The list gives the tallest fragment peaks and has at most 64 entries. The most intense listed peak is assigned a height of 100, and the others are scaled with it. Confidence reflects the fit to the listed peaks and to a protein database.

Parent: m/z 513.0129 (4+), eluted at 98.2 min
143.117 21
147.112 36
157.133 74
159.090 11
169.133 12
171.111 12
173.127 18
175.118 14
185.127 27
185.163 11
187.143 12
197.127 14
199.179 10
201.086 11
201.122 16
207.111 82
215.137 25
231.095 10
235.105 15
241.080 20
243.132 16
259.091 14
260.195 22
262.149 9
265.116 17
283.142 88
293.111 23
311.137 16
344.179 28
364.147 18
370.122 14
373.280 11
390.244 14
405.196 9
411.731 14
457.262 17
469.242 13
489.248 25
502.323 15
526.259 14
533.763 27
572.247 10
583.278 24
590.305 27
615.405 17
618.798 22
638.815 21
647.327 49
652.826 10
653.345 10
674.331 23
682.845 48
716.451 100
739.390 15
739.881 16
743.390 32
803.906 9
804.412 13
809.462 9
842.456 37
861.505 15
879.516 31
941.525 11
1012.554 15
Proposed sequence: AIEEELANLEDRFESRK
How sure: 99%
Elemental formula: C87H141N25O32 | Error: +2.5 ppm | Share of listed intensity explained: 30%
Annotation: a(2) 157.133 | y(10)^2+ 647.327 | y(11)^2+ 682.845 | y(1) 147.112 | y(9)^2+ 590.305 | b(2) 185.127 | y(8)^2+ 533.763 | y(11)-17^2+ 674.331 | y(10)-17^2+ 638.815 | internal FES 364.147 | y(12)^2+ 739.390 | y(3) 390.244 | y(6)^2+ 411.731 | y(7)^2+ 469.242 | y(13)^2+ M+1 804.412 | b(5) 572.247 | y(13)^2+ 803.906

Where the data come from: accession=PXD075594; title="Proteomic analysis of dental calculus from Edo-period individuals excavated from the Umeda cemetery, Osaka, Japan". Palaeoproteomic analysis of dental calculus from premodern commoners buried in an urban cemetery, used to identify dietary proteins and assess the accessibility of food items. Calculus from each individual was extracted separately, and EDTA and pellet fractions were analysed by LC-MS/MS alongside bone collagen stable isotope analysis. Calculus (<10 mg) decalcified with EDTA (Tryps-IN protocol); EDTA supernatant and washed pellet fractions digested with trypsin and Lys-C, C18 StageTip cleanup; LC-MS/MS on Orbitrap Q Exactive Plus. Sample conditions: organism: Homo sapiens; material: dental calculus (archaeological). The protein sample was treated with trypsin for digestion. The instrument in this experiment was Q Exactive Plus; ions were fragmented by HCD.